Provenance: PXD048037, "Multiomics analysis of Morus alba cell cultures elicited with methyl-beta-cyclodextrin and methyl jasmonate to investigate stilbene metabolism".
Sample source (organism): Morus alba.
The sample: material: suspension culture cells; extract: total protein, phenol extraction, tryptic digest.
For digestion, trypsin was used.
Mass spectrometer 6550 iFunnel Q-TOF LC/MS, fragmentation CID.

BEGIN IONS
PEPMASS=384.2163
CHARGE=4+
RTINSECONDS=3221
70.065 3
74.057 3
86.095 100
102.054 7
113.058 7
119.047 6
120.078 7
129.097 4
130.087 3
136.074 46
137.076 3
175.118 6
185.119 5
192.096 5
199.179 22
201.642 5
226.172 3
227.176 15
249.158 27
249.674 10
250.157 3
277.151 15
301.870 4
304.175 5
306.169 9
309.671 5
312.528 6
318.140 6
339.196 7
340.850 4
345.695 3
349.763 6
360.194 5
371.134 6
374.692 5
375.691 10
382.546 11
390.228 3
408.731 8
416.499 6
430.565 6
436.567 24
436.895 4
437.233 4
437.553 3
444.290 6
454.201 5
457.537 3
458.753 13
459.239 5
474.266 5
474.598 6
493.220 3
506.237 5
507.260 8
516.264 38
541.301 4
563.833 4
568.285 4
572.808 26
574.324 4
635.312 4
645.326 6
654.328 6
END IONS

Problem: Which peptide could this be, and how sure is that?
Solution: LLYLDTFHEVKR
Assignment confidence: 0.99

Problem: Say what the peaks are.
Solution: 86.095 imm. L/I, 102.054 imm. E, 136.074 imm. Y, 137.076 imm. Y iso1, 175.118 y1, 199.179 a2, 201.642 y3++, 227.176 b2, 249.158 int LY-CO, 277.151 int LY, 306.169 y7+++, 436.567 y10+++, 458.753 y7++, 474.266 y11+++, 474.598 y11+++ iso1, 507.260 y8-H2O++, 516.264 y8++, 572.808 y9++, 645.326 y10-H2O++, 654.328 y10++

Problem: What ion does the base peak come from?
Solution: The identity of the m/z 86.095 peak is imm. L/I: the immonium ion of leucine or isoleucine.